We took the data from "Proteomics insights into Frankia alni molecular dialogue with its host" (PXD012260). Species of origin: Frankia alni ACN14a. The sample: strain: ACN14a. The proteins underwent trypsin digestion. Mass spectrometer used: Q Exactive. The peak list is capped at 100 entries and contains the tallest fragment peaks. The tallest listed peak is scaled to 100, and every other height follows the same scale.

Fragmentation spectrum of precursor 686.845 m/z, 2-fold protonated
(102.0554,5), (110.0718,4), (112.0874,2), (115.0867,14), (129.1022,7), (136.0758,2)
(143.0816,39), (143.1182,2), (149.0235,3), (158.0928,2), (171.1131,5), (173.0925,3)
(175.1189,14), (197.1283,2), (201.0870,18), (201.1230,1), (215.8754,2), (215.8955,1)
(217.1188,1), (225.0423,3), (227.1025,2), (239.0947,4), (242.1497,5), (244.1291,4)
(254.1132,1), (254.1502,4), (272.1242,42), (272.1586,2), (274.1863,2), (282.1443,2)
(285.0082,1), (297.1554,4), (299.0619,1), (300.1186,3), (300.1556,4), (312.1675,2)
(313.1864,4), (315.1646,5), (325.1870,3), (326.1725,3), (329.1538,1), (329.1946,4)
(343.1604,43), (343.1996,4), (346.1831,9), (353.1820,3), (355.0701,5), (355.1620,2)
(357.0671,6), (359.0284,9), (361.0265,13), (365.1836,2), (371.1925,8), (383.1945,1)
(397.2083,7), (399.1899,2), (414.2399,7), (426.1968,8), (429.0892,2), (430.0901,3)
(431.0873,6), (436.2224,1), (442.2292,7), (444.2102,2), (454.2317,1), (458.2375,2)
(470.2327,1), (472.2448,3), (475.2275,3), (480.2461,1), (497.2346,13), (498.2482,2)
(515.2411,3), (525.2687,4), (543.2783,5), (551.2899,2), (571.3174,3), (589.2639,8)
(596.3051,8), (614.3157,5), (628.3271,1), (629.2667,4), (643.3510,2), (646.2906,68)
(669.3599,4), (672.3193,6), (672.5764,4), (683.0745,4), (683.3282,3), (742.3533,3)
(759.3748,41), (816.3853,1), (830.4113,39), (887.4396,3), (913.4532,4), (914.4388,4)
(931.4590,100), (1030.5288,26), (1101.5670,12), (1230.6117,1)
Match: AAEAVTAIGNEGNR, secure
Molecular formula: C55H93N19O22
Intensity explained: 75%
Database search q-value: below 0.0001
Organism: Frankia alni
Stretches of unproven order: G12-N13
Interpreted peaks: [(102.0554, "imm. E"), (112.0874, "imm. R-NH3"), (115.0867, "a2"), (143.0816, "b2"), (143.1182, "int. AV-CO"), (158.0928, "y1-NH3"), (171.1131, "int. AV"), (173.0925, "int. TA"), (175.1189, "y1"), (201.0870, "int. AE"), (201.1230, "int. VT"), (242.1497, "int. AIG"), (244.1291, "a3"), (254.1132, "b3-H2O"), (254.1502, "int. AVT-H2O"), (272.1242, "b3"), (272.1586, "int. AVT"), (282.1443, "int. EAV-H2O"), (300.1556, "int. EAV"), (315.1646, "a4"), (329.1538, "y3-NH3"), (343.1604, "b4"), (343.1996, "int. AVTA"), (346.1831, "y3"), (371.1925, "int. AEAV"), (442.2292, "b5"), (475.2275, "y4"), (525.2687, "b6-H2O"), (543.2783, "b6"), (551.2899, "y11^2"), (589.2639, "y5"), (596.3051, "b7-H2O"), (614.3157, "b7"), (629.2667, "y6-NH3"), (646.2906, "y6"), (742.3533, "y7-NH3"), (759.3748, "y7"), (830.4113, "y8"), (913.4532, "y9-H2O"), (914.4388, "y9-NH3"), (931.4590, "y9"), (1030.5288, "y10"), (1101.5670, "y11"), (1230.6117, "y12")]